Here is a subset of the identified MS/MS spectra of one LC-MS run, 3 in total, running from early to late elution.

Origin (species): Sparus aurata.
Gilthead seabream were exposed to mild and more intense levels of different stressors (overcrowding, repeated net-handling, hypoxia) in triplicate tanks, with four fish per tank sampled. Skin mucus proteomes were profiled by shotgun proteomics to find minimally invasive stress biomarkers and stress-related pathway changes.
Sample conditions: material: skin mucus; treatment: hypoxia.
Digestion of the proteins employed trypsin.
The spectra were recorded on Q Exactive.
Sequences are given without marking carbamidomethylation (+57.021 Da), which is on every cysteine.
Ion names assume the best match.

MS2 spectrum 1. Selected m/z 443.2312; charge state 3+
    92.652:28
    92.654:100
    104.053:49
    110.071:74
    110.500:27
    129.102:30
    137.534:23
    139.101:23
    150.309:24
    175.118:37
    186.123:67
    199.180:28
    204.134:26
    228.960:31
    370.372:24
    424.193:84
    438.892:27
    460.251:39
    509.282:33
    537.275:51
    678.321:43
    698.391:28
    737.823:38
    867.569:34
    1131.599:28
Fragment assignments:
b5 424.193
imm H 110.071
y2-H2O 186.123
b6 537.275
imm M 104.053
y7 678.321
y5 460.251
a6 509.282
y1-H2O 129.102
y2 204.134
Proposed peptides:
#1 HTGAGILSMANAGK (confidence 0.90)
Modifications: none
Molecular formula: C55H94N18O18S
Calculated monoisotopic mass: 1326.6714 Da
Intensity explained: 50%
Protein's organism: Sparus aurata
Measured neutral mass: 1326.672 Da
Residues whose order the peaks leave open: H1-G5, S8-M9, A10-A12, G13-K14

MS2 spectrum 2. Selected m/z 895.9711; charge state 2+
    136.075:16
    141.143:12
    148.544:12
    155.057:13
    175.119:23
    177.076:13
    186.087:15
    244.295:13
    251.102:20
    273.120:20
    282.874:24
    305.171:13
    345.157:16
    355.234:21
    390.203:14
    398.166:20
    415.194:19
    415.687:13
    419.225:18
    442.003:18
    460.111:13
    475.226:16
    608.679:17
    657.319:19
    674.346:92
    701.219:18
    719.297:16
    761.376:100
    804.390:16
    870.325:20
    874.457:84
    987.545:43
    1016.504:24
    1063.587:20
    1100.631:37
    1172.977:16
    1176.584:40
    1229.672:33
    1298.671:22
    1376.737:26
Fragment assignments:
y8 761.376
y7 674.346
y9 874.457
y10 987.545
y11 1100.631
y12 1229.672
y13 1376.737
b5-NH3 398.166
SGQ internal 273.120
y7-NH3 657.319
b5 415.194
y4 419.225
b8 804.390
GQ internal 186.087
FEL internal 390.203
Proposed peptides:
#1 ASGQAFELILSPSASNAK (confidence 0.90)
Modifications: none
Molecular formula: C78H127N21O27
Calculated monoisotopic mass: 1789.9210 Da
Intensity explained: 55%
Protein's organism: Sparus aurata
Measured neutral mass: 1789.928 Da
Residues whose order the peaks leave open: A1-A5, P12-A14, S15-K18

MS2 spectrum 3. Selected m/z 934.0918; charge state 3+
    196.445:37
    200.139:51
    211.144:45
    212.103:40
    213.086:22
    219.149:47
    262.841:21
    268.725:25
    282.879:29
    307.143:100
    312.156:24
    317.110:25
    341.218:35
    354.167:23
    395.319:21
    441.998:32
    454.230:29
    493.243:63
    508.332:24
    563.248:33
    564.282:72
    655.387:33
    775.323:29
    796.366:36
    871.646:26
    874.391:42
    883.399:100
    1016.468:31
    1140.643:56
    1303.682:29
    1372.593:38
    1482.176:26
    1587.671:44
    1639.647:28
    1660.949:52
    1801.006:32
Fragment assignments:
y8 883.399
y2 307.143
y5 564.282
y4 493.243
a2 219.149
PI internal 211.144
y14 1587.671
b8 874.391
NP internal 212.103
y12 1372.593
y7 796.366
b5 563.248
PIEN internal 454.230
b7 775.323
SDN internal 317.110
PDV internal 312.156
PD internal 213.086
Proposed peptides:
#1 FVSDNPDVPIENTTDCLSTMASVCK (confidence 0.90)
Modifications: only the fixed ones
Molecular formula: C116H186N30O44S3
Calculated monoisotopic mass: 2799.2401 Da
Intensity explained: 56%
Protein's organism: Sparus aurata
Measured neutral mass: 2799.254 Da
Residues whose order the peaks leave open: F1-N5, P6-D7, P9-E11, N12-T13, T14-L17, T19-M20, S22-V23, C24-K25